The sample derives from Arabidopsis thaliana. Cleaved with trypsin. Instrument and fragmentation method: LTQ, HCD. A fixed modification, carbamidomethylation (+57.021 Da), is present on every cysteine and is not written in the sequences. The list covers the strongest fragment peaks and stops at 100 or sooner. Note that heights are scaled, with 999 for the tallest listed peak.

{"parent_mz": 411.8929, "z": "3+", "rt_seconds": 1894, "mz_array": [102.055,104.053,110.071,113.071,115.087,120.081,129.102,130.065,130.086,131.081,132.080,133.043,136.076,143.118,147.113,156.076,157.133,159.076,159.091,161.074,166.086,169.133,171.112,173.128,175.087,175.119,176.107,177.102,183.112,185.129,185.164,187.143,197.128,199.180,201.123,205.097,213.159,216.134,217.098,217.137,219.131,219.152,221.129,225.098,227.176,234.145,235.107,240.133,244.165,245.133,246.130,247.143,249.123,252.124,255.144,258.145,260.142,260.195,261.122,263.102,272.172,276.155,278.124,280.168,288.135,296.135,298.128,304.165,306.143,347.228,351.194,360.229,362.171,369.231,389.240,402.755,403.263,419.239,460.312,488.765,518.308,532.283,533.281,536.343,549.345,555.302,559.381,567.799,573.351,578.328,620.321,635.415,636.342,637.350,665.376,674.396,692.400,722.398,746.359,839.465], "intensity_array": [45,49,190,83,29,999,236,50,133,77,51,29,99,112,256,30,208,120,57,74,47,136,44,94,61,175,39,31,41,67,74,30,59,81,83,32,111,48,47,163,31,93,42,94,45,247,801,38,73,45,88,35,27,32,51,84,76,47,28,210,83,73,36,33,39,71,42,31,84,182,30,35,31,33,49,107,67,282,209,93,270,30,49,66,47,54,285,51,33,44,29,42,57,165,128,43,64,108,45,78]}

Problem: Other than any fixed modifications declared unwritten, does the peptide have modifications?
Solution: No, nothing to report.

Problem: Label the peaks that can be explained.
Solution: 102.06: imm E, 110.07: imm H, 120.08: imm F, 129.10: y1-H2O, 130.09: y1-NH3, 143.12: a2, 147.11: y1, 171.11: b2, 240.13: b3-H2O, 258.15: b3, 276.16: y2, 278.12: int ASH-H2O, 296.14: int ASH, 304.17: int GFV, 360.23: int FVI, 389.24: y3, 488.77: y8²⁺, 532.28: y9²⁺, 567.80: y10²⁺, 692.40: y6, 746.36: b7, 839.47: y7

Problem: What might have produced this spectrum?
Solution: VASHFGFVIEK
Confidence in the match: secure

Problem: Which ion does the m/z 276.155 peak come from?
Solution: For m/z 276.155, the assignment is y2: the last 2 residues (EK), charge 1+.